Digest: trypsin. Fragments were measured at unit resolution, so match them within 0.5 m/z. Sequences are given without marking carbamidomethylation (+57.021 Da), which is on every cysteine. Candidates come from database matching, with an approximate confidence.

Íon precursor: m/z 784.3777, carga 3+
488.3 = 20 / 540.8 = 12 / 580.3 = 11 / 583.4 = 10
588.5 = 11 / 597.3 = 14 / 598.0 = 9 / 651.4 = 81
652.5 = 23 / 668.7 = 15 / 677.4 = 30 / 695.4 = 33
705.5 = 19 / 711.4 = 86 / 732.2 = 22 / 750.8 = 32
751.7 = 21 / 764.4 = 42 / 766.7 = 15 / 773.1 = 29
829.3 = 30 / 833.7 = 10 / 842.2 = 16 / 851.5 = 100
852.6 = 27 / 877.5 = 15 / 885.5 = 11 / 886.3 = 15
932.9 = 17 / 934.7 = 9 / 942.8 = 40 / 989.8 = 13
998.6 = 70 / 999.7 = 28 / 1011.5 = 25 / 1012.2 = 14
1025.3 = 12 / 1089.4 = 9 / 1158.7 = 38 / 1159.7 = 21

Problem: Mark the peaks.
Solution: 488.3 (y4) | 540.8 (b9^2+) | 580.3 (y9^2+) | 588.5 (b10-H2O^2+) | 597.3 (b10^2+) | 651.4 (y5) | 652.5 (y5 M+1) | 677.4 (b11^2+) | 695.4 (b6) | 750.8 (b12^2+) | 764.4 (y6) | 829.3 (y13^2+) | 842.2 (b14-H2O^2+) | 851.5 (y7) | 852.6 (y7 M+1) | 885.5 (y14^2+) | 942.8 (y15^2+) | 989.8 (b16^2+) | 998.6 (y8) | 999.7 (y8 M+1) | 1011.5 (y16^2+) | 1025.3 (b17^2+) | 1089.4 (b18^2+) | 1158.7 (y9) | 1159.7 (y9 M+1)

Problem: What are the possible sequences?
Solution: SDQHNLKEQLCFSLYNAQR
Posterior probability: 99%
Other contenders: none found

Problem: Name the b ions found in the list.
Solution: b6, b9, b10, b11, b12, b16, b17 and b18.

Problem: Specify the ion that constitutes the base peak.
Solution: The ion y7 accounts for m/z 851.5: the last 7 residues (SLYNAQR), charge 1+.

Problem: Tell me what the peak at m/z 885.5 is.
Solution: m/z 885.5 is due to y14^2+, that is, the last 14 residues (LKEQLCFSLYNAQR), charge 2+.